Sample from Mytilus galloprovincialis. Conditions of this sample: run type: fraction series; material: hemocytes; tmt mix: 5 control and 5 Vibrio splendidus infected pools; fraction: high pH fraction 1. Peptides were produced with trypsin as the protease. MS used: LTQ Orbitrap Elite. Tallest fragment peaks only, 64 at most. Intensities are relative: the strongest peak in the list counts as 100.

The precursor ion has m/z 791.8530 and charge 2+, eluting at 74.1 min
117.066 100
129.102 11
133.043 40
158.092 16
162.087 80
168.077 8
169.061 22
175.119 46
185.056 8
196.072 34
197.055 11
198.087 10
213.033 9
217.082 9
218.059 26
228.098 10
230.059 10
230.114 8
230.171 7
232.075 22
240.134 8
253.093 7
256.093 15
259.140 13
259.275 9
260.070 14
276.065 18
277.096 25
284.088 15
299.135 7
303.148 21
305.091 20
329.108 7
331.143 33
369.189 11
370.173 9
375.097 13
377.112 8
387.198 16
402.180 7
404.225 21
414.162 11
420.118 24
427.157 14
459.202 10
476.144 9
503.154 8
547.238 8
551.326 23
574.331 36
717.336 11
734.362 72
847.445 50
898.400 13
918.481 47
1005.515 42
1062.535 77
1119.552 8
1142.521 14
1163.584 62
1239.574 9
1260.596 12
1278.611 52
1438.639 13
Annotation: 175.119: y1 +R | 404.225: y3 +QT | 574.331: y5 +GI | 734.362: y6 +C(+57.02) | 847.445: y7 +I | 918.481: y8 +A | 1005.515: y9 +S | 1062.535: y10 +G | 1163.584: y11 +T | 1278.611: y12 +D | 1438.639: y13 +C(+57.02) | 305.091: b2 +(+57.02)-SC(+57.02) | 420.118: b3 +D | 158.092: y1-NH3 | 259.140: y2-NH3 | 387.198: y3-NH3 | 717.336: y6-NH3 | 1260.596: y12-H2O | 503.154: b4-H2O | 117.066: a1 | 277.096: a2 | 217.082: int. DT | 218.059: int. C(+57.02)G | 230.114: int. QT | 276.065: int. C(+57.02)D | 331.143: int. IC(+57.02)G | 377.112: int. C(+57.02)DT | 402.180: int. AIC(+57.02)G | 459.202: int. C(+57.02)GIQ | 133.043: immonium C(cam)
Sequence: (+57.02)-SC(+57.02)DTGSAIC(+57.02)GIQTR
Conf.: 80%
Neutral mass: 1581.691 Da